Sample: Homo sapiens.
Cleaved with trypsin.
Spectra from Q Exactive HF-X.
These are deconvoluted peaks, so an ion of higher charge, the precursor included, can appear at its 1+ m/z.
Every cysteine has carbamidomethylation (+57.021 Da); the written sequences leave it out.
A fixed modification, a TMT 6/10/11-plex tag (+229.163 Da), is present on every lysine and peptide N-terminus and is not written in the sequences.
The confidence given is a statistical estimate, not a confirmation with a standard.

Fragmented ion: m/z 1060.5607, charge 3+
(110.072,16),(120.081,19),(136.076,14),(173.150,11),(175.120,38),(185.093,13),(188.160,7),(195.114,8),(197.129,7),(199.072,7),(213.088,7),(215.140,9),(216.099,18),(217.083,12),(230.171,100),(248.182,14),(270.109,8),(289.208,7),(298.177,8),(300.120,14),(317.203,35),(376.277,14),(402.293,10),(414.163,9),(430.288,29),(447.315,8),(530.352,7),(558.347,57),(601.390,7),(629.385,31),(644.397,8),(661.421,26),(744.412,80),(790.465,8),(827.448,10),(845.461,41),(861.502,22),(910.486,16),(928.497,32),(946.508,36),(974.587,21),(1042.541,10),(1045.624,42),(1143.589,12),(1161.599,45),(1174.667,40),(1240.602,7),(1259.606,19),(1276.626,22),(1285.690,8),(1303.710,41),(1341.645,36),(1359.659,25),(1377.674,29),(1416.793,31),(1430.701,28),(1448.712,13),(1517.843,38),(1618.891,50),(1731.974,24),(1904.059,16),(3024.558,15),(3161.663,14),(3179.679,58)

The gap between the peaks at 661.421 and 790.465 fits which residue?
A difference of 129.044 is observed; it matches glutamate (E), residue mass 129.043.

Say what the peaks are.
{"175.120": "y1 +R", "661.421": "y3 +KE", "790.465": "y4 +E", "861.502": "y5 +A", "974.587": "y6 +L", "1045.624": "y7 +A", "1174.667": "y8 +E", "1303.710": "y9 +E", "1416.793": "y10 +L", "1517.843": "y11 +T", "1618.891": "y12 +T", "1731.974": "y13 +L", "1904.059": "y15 +TA", "317.203": "b1 +S", "430.288": "b2 +L", "558.347": "b3 +Q", "629.385": "b4 +A", "744.412": "b5 +D", "845.461": "b6 +T", "946.508": "b7 +T", "1161.599": "b9 +NT", "1276.626": "b10 +D", "1377.674": "b11 +T", "1448.712": "b12 +A", "644.397": "y3-NH3", "1285.690": "y9-H2O", "827.448": "b6-H2O", "928.497": "b7-H2O", "1042.541": "b8-H2O", "1143.589": "b9-H2O", "1259.606": "b10-NH3", "1359.659": "b11-H2O", "1430.701": "b12-H2O", "289.208": "a1", "402.293": "a2", "530.352": "a3", "601.390": "a4", "3179.679": "prec", "197.129": "int. LT-H2O", "199.072": "int. DT-H2O", "215.140": "int. LT", "216.099": "int. TN", "217.083": "int. DT", "230.171": "cleaved tag"}

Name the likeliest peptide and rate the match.
SLQADTTNTDTALTTLEEALAEKER, very strong

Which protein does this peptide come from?
ELKS/Rab6-interacting/CAST family member 1 (ERC1, Q8IUD2), residues 603 to 627.

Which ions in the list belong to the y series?
y1, y3, y4, y5, y6, y7, y8, y9, y10, y11, y12, y13 and y15.